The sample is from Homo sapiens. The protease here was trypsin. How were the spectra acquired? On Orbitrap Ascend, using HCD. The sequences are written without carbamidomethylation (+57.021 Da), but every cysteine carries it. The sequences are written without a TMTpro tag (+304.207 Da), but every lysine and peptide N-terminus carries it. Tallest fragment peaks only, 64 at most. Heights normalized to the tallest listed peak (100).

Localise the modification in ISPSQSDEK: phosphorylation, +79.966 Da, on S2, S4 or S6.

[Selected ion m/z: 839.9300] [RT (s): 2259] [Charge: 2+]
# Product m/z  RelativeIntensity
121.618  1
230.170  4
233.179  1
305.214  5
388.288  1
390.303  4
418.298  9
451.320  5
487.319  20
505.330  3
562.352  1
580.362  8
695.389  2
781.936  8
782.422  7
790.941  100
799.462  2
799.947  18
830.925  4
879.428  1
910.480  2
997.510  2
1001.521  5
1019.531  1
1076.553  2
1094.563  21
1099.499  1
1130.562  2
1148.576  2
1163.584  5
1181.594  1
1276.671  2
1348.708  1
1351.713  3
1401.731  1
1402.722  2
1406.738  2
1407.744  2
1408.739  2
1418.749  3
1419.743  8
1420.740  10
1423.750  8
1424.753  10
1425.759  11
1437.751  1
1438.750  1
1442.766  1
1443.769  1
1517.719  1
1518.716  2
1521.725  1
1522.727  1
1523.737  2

Compatible with y(6) at 997.510 and y(7) at 1094.563: S2. Not compatible: S4. Looking at y(4) at 782.422, y(5) at 910.480 and y(7) at 1094.563, the match is with S2, not with S6. Result: site S2, IS[+79.9663]PSQSDEK.

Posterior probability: 0.99
Matched peaks: whole tag at 305.214, a(1) at 390.303, b(1) at 418.298, y(1) at 451.320, b(2)-H3PO4 at 487.319, y(2)-H2O at 562.352, y(2) at 580.362, y(3) at 695.389, y(4) at 782.422, precursor-H3PO4++ at 790.941, b(5)-H3PO4 at 799.462, precursor-H2O++ at 830.925, b(5)-H2O at 879.428, y(5) at 910.480, y(6) at 997.510, b(7)-H3PO4 at 1001.521, y(7)-H2O at 1076.553, y(7) at 1094.563, b(7) at 1099.499, b(8)-H3PO4 at 1130.562, y(8)-H3PO4 at 1163.584